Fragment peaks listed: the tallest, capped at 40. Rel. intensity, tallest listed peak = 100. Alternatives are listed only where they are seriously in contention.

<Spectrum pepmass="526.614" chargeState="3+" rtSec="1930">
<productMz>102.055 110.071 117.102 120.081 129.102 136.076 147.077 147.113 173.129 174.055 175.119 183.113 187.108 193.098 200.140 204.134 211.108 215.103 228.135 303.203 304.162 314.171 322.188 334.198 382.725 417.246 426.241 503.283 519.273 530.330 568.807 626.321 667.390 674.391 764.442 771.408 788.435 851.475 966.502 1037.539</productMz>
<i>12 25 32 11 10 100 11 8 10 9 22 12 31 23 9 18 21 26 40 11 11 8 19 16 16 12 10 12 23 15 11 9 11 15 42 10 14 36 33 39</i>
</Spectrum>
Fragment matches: {"y1 +R": 175.119, "y2 +E": 304.162, "y3 +I": 417.246, "y4 +L": 530.330, "y5 +H": 667.390, "y5(2+)": 334.198, "y6 +P": 764.442, "y6(2+)": 382.725, "y7 +S": 851.475, "y7(2+)": 426.241, "y8 +D": 966.502, "y9 +A": 1037.539, "y9(2+)": 519.273, "y10(2+) +V": 568.807, "y11(2+) +D": 626.321, "b2 +VQ": 228.135, "b2-NH3": 211.108, "a2": 200.140, "int VD-CO": 187.108, "int VD": 215.103, "int VDV": 314.171, "Imm-E": 102.055, "Imm-H": 110.071}
ID: VQVDVADSPHLIER
Chance of being right: 99%
Monoisotopic mass: 1576.8209 Da
Explained intensity: 60%
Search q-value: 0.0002
Precursor neutral mass: 1576.820 Da

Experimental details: Peptides were generated by digestion with trypsin. Fragmentation technique: HCD.